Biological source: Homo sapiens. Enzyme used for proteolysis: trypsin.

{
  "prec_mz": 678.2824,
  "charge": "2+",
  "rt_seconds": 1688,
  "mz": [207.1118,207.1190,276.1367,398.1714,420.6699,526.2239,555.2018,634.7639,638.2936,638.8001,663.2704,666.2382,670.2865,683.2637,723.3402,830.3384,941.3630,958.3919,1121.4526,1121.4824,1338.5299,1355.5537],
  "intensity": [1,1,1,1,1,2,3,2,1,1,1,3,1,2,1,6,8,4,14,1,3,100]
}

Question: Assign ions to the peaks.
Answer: a(2) at 207.1118, b(3) at 398.1714, b(4) at 526.2239, y(3) at 555.2018, y(8)^2 at 634.7639, y(4)-17 at 666.2382, y(4) at 683.2637, y(5) at 830.3384, y(6)-17 at 941.3630, y(6) at 958.3919, y(7) at 1121.4526, p at 1355.5537

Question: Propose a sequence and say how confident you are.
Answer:
1) SFYQFQHY(ph)R, high, 99%

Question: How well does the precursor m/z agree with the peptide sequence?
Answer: Using the theoretical m/z of 678.2821, one obtains an error of +0.5 ppm.

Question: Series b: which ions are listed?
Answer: b3 and b4.

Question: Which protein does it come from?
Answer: Exosome RNA helicase MTR4 (MTREX, P42285), residues 588 to 596.

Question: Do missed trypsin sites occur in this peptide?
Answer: No, none.